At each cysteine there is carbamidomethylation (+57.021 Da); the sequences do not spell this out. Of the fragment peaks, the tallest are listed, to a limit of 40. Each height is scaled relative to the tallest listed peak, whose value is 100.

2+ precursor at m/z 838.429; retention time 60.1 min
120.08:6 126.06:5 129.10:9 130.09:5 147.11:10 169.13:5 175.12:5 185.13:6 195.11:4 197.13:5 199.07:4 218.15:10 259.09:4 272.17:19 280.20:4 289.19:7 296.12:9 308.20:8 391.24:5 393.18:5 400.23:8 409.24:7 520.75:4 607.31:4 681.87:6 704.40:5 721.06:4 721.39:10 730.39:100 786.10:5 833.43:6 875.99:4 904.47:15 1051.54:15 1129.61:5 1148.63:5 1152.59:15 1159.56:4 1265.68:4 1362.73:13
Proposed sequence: ESPPLTFAESQSLAAK
Assignment confidence: 99%
Other possibilities: none found
Modified residues: none
Molecular formula: C74H118N18O26
Monoisotopic mass: 1674.8465 Da
Share of listed intensity explained: 76%
Bonds covered: 11 of 15
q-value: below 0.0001
Protein: Metal transporter (MXAN_3447, Q1D6S9)
Location: 19-34
Protein's organism: Myxococcus xanthus
Observed mass: 1674.843 Da
Residues whose order the peaks leave open: E1-S2, S10-L13
Fragment ions: 147.11 (y1 +K); 218.15 (y2 +A); 289.19 (y3 +A); 704.40 (y7); 833.43 (y8 +E); 904.47 (y9 +A); 1051.54 (y10 +F); 1152.59 (y11 +T); 1265.68 (y12 +L); 1362.73 (y13 +P); 681.87 (y13++); 730.39 (y14++ +P); 129.10 (y1-H2O); 130.09 (y1-NH3); 721.39 (y14-H2O++); 199.07 (b2-H2O); 296.12 (b3-H2O); 393.18 (b4-H2O); 607.31 (b6-H2O); 185.13 (internal-LA); 195.11 (internal-PP); 308.20 (internal-PPL); 409.24 (internal-PPLT); 120.08 (F immonium)

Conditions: Taxonomy: Myxococcus xanthus DK 1622. The sample: strain: DK1622 derivative. Proteolytic enzyme: trypsin. The instrument was Q Exactive.